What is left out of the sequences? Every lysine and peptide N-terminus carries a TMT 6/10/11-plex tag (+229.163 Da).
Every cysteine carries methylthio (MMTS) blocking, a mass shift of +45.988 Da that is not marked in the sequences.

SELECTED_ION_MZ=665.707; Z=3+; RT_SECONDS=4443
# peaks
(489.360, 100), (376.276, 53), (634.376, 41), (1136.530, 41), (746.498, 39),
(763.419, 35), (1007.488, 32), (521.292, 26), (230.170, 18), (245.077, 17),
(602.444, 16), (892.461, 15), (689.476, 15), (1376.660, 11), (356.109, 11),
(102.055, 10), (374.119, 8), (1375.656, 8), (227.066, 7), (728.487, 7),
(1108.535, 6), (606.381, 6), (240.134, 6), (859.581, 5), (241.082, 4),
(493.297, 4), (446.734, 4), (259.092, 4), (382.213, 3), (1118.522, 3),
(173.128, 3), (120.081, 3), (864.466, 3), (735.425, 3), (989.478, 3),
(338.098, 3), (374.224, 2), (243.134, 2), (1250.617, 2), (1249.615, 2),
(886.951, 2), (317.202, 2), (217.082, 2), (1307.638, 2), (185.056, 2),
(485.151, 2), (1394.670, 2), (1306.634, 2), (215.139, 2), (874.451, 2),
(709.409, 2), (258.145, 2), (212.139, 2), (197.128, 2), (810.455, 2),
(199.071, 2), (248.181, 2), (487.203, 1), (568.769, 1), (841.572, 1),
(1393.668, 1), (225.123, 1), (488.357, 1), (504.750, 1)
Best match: SGFIEEDELGSILK
Confidence: very strong, 99%
Close rivals: none close
Monoisotopic mass: 1994.0978 Da
Cleavages seen: 13 of 13
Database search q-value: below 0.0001
From protein: Parvalbumin alpha (Pvalb, P32848)
Residues: 56-69
Measured neutral mass: 1994.099 Da
What each peak is:
y1: 376.276
y2: 489.360
y3: 602.444
y4: 689.476
y5: 746.498
y6: 859.581
b1: 317.202
b2: 374.224
b3: 521.292
b4: 634.376
b5: 763.419
b6: 892.461
b7: 1007.488
b8: 1136.530
b9: 1249.615
b10: 1306.634
b11: 1393.668
y5-H2O: 728.487
y6-H2O: 841.572
b6-H2O: 874.451
b7-H2O: 989.478
b8-H2O: 1118.522
b11-H2O: 1375.656
a3: 493.297
a4: 606.381
a5: 735.425
a6: 864.466
a8: 1108.535
int(IE-CO): 215.139
int(ED-CO): 217.082
int(IE-H2O): 225.123
int(ED-H2O): 227.066
int(LGS-H2O): 240.134
int(EE-H2O): 241.082
int(IE): 243.134
int(ED): 245.077
int(LGS): 258.145
int(EE): 259.092
int(EED-H2O): 356.109
int(EED): 374.119
int(IEED): 487.203
Imm-E: 102.055
Imm-F: 120.081
tag ion: 230.170
b9 iso1: 1250.617
b10 iso1: 1307.638
b11-H2O iso1: 1376.660
b11 iso1: 1394.670

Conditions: Species of origin: Mus musculus. Sample details: strain: C57BL/6J; material: quadriceps muscle; extract: TiO2 phosphopeptide enrichment (acetyl-lysine flow-through); sex: male; mixed groups: young, aged, aged + Corylin, pooled reference. The digesting enzyme was trypsin. MS/MS acquired on Orbitrap Fusion Lumos.